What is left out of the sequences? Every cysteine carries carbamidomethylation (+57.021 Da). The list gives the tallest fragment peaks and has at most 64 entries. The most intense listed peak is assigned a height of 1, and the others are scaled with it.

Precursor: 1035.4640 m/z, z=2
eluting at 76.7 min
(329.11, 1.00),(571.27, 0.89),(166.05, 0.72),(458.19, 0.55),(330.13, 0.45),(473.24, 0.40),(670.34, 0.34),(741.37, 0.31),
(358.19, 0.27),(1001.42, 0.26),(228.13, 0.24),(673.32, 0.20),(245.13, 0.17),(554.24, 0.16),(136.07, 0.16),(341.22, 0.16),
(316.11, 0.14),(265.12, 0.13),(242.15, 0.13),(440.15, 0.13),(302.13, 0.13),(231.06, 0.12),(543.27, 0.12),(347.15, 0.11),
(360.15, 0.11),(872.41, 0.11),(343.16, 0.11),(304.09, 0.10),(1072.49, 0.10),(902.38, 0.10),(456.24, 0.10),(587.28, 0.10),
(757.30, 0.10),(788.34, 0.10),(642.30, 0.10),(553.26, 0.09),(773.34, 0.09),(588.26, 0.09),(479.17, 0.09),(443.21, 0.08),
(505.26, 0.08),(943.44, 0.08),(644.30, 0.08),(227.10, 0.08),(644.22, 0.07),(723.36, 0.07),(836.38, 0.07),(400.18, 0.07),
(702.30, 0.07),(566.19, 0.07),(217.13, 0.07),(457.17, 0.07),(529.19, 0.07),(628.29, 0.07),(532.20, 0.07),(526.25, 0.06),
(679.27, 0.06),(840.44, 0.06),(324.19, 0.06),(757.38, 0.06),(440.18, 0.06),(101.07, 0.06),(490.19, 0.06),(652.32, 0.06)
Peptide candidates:
  DDVQLVAVNDPFLDAEYM[Oxidation], probability 0.99
Modifications: oxidation on M18
Molecular formula: C91H136N20O33S
Calculated mass: 2068.9299 Da
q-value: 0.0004
Protein: Glyceraldehyde-3-phosphate dehydrogenase (LOC116300146, A0A6P8I9T7)
Observed mass: 2068.913 Da
Cleavage: one end was not made by the enzyme
Peak identities:
imm(Q) 101.07
imm(Y) 136.07
y1 166.05
internal PF-CO 217.13
internal VQ 228.13
b2 231.06
internal QL 242.15
internal PF 245.13
y2-CH4SO 265.12
a3 302.13
internal DAE 316.11
y2 329.11
b3 330.13
internal VQL 341.22
internal DVQ 343.16
internal DPF 360.15
internal AVND 400.18
y3-H2O 440.15
b4-H2O 440.18
internal DVQL 456.24
b4 458.19
internal DPFL 473.24
internal DAEY 479.17
y4 529.19
a5 543.27
b5-H2O 553.26
b5-NH3 554.24
b5 571.27
y5 644.22
b6-H2O 652.32
b6 670.34
internal PFLDAE 673.32
b7-H2O 723.36
b7 741.37
y6 757.30
b8 840.44
y8 1001.42

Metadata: The sample was taken from Actinia fragacea. Protein digestion was performed with trypsin. Note that the data were acquired on Q Exactive HF with HCD fragmentation.